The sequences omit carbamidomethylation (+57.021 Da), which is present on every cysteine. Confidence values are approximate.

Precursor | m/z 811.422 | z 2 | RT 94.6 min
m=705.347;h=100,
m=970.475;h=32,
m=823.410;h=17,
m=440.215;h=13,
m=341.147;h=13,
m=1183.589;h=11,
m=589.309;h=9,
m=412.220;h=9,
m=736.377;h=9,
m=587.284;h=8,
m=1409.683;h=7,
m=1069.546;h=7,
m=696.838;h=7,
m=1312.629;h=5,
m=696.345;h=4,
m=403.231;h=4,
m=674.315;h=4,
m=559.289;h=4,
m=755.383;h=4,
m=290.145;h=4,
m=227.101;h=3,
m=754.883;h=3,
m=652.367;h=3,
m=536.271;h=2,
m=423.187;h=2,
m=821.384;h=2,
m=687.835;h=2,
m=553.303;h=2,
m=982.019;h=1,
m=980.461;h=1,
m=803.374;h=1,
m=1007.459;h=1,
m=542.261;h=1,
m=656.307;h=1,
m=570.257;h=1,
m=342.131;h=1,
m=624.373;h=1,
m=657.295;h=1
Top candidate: no peptide assigned
Observed mass: 1620.829 Da

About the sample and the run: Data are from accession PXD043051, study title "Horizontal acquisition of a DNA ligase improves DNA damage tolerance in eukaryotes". The sample was sourced from Adineta vaga. Recorded for this sample: material: whole animal soluble protein extract. Enzyme used for proteolysis: trypsin. Run on timsTOF Pro.